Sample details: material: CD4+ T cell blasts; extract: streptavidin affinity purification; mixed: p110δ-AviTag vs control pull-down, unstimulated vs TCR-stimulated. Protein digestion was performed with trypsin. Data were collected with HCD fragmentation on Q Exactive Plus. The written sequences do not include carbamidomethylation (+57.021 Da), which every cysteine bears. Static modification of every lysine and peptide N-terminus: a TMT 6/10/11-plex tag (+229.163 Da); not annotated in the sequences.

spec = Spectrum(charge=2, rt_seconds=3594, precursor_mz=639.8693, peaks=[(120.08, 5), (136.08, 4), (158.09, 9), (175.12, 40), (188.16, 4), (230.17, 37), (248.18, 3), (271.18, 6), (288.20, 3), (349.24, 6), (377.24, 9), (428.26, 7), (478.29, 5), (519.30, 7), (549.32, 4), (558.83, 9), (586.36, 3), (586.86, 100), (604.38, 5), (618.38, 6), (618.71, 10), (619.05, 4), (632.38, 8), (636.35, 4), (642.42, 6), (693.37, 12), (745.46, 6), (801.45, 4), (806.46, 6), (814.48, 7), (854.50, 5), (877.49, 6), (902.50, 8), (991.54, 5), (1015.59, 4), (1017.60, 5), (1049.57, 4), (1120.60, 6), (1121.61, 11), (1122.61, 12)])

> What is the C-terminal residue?
R = arginine.

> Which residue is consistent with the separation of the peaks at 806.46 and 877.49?
A difference of 71.03 is observed; it matches alanine (A), residue mass 71.04.

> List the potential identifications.
FTASGIANLR [99%]

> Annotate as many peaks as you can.
120.08 immonium F; 158.09 y1-NH3; 175.12 y1; 230.17 tag ion; 271.18 y2-NH3; 288.20 y2; 349.24 a1; 377.24 b1; 478.29 b2; 549.32 b3; 586.36 y5; 636.35 b4; 693.37 b5; 801.45 y8; 806.46 b6; 877.49 b7; 902.50 y9; 991.54 b8

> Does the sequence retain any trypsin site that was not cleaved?
Missed cleavages: none.